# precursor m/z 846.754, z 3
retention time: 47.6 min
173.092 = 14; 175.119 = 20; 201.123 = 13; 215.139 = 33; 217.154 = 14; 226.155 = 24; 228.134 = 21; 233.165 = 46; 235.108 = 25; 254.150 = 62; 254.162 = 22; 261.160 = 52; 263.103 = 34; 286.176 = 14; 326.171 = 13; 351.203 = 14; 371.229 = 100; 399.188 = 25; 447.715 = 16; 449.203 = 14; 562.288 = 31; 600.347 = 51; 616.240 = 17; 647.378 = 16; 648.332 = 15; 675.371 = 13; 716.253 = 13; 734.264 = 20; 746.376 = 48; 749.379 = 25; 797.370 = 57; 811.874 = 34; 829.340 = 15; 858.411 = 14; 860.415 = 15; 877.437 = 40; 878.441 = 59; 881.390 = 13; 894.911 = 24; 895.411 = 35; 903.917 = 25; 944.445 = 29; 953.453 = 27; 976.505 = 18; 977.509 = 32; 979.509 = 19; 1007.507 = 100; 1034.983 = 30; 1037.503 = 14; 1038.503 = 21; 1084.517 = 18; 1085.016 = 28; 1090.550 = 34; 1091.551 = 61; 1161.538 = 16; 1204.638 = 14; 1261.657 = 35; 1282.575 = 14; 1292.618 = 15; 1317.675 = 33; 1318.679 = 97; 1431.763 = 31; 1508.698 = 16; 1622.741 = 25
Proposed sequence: RPHDYQPLPGMSENPSVYVPGVV
ID confidence: 0.99
Competing matches: none
Modified residues: none; Formula: C114H172N30O34S; Monoisotopic mass: 2537.2373 Da; Bond coverage: 12 of 22; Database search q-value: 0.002; Protein: Splicing factor U2AF 65 kDa subunit (U2AF2, P26368); Organism: Homo sapiens; Peptide ends: one end was not made by the enzyme; Order not shown by the fragments: R1-P2, H3-Q6, P9-M11, S12-E13, P15-S16, P20-G21
Annotation:
173.092 = 14 ?; 175.119 = 20 ?; 201.123 = 13 ?; 215.139 = 33 ?; 217.154 = 14 y(2); 226.155 = 24 ?; 228.134 = 21 ?; 233.165 = 46 ?; 235.108 = 25 ?; 254.150 = 62 internal VPG; 254.162 = 22 b(2); 261.160 = 52 ?; 263.103 = 34 ?; 286.176 = 14 ?; 326.171 = 13 ?; 351.203 = 14 ?; 371.229 = 100 y(4); 399.188 = 25 b(6)^2; 447.715 = 16 b(7)^2; 449.203 = 14 ?; 562.288 = 31 ?; 600.347 = 51 ?; 616.240 = 17 internal PGMSEN; 647.378 = 16 ?; 648.332 = 15 ?; 675.371 = 13 ?; 716.253 = 13 ?; 734.264 = 20 ?; 746.376 = 48 ?; 749.379 = 25 ?; 797.370 = 57 b(6); 811.874 = 34 b(14)^2; 829.340 = 15 ?; 858.411 = 14 ?; 860.415 = 15 ?; 877.437 = 40 ?; 878.441 = 59 ?; 881.390 = 13 ?; 894.911 = 24 b(16)-H2O^2; 895.411 = 35 b(16)-NH3^2; 903.917 = 25 b(16)^2; 944.445 = 29 b(17)-H2O^2; 953.453 = 27 b(17)^2; 976.505 = 18 ?; 977.509 = 32 ?; 979.509 = 19 a(8); 1007.507 = 100 b(8); 1034.983 = 30 b(18)^2; 1037.503 = 14 ?; 1038.503 = 21 ?; 1084.517 = 18 b(19)^2; 1085.016 = 28 b(19)^2 isotope; 1090.550 = 34 ?; 1091.551 = 61 ?; 1161.538 = 16 ?; 1204.638 = 14 ?; 1261.657 = 35 ?; 1282.575 = 14 ?; 1292.618 = 15 b(11); 1317.675 = 33 ?; 1318.679 = 97 ?; 1431.763 = 31 ?; 1508.698 = 16 b(13); 1622.741 = 25 b(14)

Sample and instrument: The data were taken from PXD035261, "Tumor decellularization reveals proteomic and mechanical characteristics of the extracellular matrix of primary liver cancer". The biological source of the sample is Homo sapiens. The study characterizes the extracellular matrix of primary liver cancers (hepatocellular carcinoma and cholangiocarcinoma) by decellularizing tumor and adjacent liver tissue and profiling the matrix proteome, alongside mechanical testing. Tumor and adjacent non-tumor matrix scaffolds from patients were analyzed by label-free proteomics, some with repeat injections. Proteins were proteolysed with trypsin. MS instrument: Orbitrap Fusion Lumos | fragmentation: HCD.